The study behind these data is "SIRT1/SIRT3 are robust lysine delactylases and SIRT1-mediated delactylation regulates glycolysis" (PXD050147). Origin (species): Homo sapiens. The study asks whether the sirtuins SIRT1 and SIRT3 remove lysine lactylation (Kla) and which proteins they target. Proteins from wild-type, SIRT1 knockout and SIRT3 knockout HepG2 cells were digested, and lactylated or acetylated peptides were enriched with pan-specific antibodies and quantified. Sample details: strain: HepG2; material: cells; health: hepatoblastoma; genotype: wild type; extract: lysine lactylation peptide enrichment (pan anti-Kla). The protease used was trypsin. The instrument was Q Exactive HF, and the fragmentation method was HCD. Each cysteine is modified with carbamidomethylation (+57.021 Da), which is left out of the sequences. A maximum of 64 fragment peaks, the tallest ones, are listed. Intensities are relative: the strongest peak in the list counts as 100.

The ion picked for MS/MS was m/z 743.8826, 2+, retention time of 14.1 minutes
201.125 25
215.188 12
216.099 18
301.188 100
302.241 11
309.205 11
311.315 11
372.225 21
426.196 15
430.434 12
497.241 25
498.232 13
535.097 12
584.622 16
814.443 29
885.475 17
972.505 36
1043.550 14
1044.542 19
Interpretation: EVTNASAAGNK[+72.0211]APGK (40%)
Neutral mass: 1485.751 Da
Identified fragments:
201.125 25 a(2)
215.188 12 n/a
216.099 18 internal TN
301.188 100 y(3)
302.241 11 n/a
309.205 11 n/a
311.315 11 n/a
372.225 21 y(4)
426.196 15 b(4)-H2O
430.434 12 n/a
497.241 25 b(5)-H2O
498.232 13 n/a
535.097 12 n/a
584.622 16 n/a
814.443 29 y(8)
885.475 17 y(9)
972.505 36 y(10)
1043.550 14 y(11)
1044.542 19 n/a